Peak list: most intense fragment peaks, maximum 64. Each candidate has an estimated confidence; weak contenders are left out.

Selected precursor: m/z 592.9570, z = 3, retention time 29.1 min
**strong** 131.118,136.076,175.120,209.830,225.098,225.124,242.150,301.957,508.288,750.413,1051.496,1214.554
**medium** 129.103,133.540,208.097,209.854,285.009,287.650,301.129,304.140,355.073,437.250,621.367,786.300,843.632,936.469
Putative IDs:
- LQPSHYDADEIAYVR [99%]
Modifications: none
Formula: C79H117N21O26
Calculated monoisotopic mass: 1775.8479 Da
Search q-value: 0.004
Protein match: Cupin type-1 domain-containing protein (LOC123452650, A0A8I7BA12)
Residues: 124-138
Observed mass: 1775.849 Da
Cleavage: one end was not made by the enzyme
Residues whose order the peaks leave open: L1-Q2, P3-H5, A8-D9, Y13-V14
Annotation: 136.076 is immonium Y, 175.120 is y1, 225.098 is int SH, 225.124 is b2-NH3, 242.150 is b2, 301.129 is int HY, 437.250 is y3, 508.288 is y4, 621.367 is y5, 750.413 is y6, 936.469 is y8, 1051.496 is y9, 1214.554 is y10

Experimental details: The study covers Hordeum vulgare and Rhizopus arrhizus. The sample: treatment: solid-state fermentation with Rhizopus oryzae. The digest was prepared with trypsin. Recorded with HCD fragmentation (instrument: Q Exactive HF).